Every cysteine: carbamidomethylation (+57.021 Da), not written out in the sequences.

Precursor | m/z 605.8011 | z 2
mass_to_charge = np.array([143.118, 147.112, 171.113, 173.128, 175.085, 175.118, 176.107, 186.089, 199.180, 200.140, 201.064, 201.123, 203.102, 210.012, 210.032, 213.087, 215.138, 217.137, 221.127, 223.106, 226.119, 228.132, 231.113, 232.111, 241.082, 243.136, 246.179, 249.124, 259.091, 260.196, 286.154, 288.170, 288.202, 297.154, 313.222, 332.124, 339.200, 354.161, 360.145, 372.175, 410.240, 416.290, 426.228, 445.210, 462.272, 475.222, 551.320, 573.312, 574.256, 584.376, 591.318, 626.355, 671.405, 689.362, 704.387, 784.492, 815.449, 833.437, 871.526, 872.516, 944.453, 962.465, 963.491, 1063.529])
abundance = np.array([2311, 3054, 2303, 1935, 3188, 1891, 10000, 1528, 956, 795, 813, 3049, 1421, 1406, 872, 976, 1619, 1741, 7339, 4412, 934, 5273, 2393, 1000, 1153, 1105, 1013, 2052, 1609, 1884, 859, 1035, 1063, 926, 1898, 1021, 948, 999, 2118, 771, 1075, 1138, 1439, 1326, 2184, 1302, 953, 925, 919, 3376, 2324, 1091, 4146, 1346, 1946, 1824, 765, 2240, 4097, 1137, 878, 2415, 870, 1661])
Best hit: FTEEIEW(ox)LK
Match confidence: 0.90
Competing matches: none found
Modified residues: oxidation on W7; Elemental formula: C57H83N11O18; Theoretical neutral mass: 1209.5918 Da; Mass error: -3.4 ppm; Share of listed intensity explained: 26%; Cleavages seen: 8 of 8; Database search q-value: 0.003; Order not fixed by the main ion series: none
Peak assignments: 147.112: y1 | 221.127: a2 | 231.113: b2-H2O | 249.124: b2 | 260.196: y2 | 372.175: internal-EEI | 445.210: internal-IEW(ox) | 462.272: y3 | 573.312: y4-H2O | 591.318: y4 | 704.387: y5 | 833.437: y6 | 962.465: y7 | 1063.529: y8

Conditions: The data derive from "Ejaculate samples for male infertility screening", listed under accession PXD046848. The biological material was derived from Homo sapiens. Cleavage enzyme: trypsin. Mass spectrometer used: Q Exactive HF.